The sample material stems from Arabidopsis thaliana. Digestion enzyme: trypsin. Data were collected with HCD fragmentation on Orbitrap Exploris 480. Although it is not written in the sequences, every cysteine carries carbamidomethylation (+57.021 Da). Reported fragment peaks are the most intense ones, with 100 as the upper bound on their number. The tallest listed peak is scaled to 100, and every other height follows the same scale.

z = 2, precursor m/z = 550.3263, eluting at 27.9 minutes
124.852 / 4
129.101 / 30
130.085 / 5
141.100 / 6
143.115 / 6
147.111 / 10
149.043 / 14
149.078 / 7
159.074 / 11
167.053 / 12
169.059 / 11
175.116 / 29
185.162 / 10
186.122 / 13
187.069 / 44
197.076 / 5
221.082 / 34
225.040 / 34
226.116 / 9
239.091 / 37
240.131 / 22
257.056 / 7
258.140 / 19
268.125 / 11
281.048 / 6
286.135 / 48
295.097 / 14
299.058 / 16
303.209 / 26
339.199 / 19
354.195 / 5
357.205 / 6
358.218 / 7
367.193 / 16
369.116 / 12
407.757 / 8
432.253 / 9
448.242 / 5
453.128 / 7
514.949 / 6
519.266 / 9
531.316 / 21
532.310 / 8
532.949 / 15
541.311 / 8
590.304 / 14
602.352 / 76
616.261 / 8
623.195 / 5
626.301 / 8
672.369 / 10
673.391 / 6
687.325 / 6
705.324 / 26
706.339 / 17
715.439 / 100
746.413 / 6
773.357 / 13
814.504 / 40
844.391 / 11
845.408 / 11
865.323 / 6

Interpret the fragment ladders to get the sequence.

The neutral mass calculated from the precursor m/z 550.3263 and charge 2+ is 1098.638 Da.

With water plus a proton (19.018) as the starting point, the y ladder from the C-terminus reads:
y1 175.116: +156.098 = R
y2 303.209: +128.093 = K
y3 432.253: +129.044 = E
y4 531.316: +99.063 = V
y5 602.352: +71.036 = A
y6 715.439: +113.087 = L/I
y7 814.504: +99.065 = V
Intact peptide (MH+) less the final y ion: 285.14 = tentatively E + R, or V + W, order unknown

b ions read from the N-terminal end; the starting point is a proton (1.007):
b 187.069: +186.062 = tentatively W, or A + D, or E + G, order unknown
b 286.135: +99.066 = V

What the steps support is [186.062]VVLAVEKR; they leave the rest open. Leu and Ile weigh the same, so both are written L.

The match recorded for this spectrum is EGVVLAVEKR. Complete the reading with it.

EG weighs 186.064, for the gap of 186.062.
Peptide mass: 1098.640 Da (calculated).

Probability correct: 99%
Marked peaks: 715.439 -> y6, 602.352 -> y5, 286.135 -> b3, 187.069 -> b2, 814.504 -> y7, 175.116 -> y1, 303.209 -> y2, 531.316 -> y4, 258.140 -> a3, 367.193 -> b4-H2O, 159.074 -> a2, 268.125 -> b3-H2O, 169.059 -> b2-H2O, 432.253 -> y3, 407.757 -> y7^2+, 541.311 -> p-H2O^2+, 358.218 -> y6^2+